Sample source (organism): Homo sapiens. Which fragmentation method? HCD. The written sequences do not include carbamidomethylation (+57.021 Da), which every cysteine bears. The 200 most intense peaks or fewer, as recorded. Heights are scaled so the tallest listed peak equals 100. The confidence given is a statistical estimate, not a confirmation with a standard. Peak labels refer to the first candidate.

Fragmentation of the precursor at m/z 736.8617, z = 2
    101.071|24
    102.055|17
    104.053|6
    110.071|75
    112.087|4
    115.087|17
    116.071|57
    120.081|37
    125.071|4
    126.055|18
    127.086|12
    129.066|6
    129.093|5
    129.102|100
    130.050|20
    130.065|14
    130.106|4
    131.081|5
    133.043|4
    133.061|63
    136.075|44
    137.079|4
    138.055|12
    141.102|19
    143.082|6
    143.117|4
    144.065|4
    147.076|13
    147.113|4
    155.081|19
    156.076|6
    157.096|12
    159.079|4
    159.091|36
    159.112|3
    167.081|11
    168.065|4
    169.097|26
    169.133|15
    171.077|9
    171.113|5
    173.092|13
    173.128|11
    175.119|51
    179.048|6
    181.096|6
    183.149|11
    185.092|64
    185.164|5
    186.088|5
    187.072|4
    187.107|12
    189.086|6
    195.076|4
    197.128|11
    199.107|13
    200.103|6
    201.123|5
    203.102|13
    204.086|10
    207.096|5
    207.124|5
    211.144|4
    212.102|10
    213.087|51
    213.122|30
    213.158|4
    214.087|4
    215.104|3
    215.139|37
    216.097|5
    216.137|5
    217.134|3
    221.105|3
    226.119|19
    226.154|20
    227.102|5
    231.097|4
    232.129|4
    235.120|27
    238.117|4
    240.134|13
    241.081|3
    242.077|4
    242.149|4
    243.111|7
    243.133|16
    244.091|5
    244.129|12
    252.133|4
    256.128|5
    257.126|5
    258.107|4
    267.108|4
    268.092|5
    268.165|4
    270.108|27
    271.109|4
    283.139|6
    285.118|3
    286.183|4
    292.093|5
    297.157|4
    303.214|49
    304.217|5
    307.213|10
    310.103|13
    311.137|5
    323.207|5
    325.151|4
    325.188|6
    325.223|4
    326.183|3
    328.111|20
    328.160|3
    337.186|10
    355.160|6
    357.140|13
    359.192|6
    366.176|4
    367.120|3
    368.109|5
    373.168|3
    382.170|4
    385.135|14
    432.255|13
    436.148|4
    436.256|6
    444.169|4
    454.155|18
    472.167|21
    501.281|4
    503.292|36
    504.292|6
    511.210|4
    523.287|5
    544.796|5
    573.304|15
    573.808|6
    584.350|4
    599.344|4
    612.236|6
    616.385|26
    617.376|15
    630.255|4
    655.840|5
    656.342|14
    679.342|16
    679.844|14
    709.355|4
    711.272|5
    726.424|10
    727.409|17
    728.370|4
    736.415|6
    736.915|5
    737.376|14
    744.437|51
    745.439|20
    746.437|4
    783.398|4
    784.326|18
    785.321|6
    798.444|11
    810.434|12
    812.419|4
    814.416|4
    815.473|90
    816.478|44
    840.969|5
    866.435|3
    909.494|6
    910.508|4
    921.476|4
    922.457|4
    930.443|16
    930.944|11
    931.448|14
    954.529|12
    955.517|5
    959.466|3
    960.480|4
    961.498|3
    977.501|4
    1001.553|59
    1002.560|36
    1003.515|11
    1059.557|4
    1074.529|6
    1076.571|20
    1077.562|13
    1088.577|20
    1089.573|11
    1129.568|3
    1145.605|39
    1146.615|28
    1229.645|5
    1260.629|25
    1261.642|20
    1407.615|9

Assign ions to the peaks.
175.12: y1+ +R | 303.21: y2+ +K | 432.26: y3+ +E | 503.29: y4+ +A | 744.44: y6+ +QI | 815.47: y7+ +A | 1001.55: y8+ +W | 501.28: y8++ | 1088.58: y9+ +S | 544.80: y9++ | 1145.61: y10+ +G | 573.30: y10++ | 1260.63: y11+ +D | 679.34: y12++ +P | 213.09: b2+ +DP | 328.11: b3+ +D | 385.14: b4+ +G | 472.17: b5+ +S | 286.18: y2-NH3+ | 599.34: y5-NH3+ | 726.42: y6-H2O+ | 727.41: y6-NH3+ | 798.44: y7-NH3+ | 195.08: b2-H2O+ | 310.10: b3-H2O+ | 367.12: b4-H2O+ | 454.16: b5-H2O+ | 711.27: b7-H2O+ | 185.09: a2+ | 357.14: a4+ | 444.17: a5+ | 270.11: internal PDG | 101.07: imm. Q | 102.06: imm. E | 112.09: imm. R-NH3 | 159.09: imm. W | 271.11: internal PDG iso1 | 304.22: y2+ iso1 | 504.29: y4+ iso1 | 573.81: y10++ iso1 | 679.84: y12++ iso1 | 745.44: y6+ iso1 | 746.44: y6+ iso2 | 816.48: y7+ iso1 | 1002.56: y8+ iso1 | 1089.57: y9+ iso1 | 1146.62: y10+ iso1 | 1261.64: y11+ iso1

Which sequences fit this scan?
#1 DPDGSWAQIAEKR [99%]

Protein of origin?
Immunoglobulin superfamily member 8 (IGSF8, Q969P0), residues 278 to 290.

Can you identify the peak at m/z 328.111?
The m/z 328.111 peak is b3+, meaning the first 3 residues (DPD), charge 1+.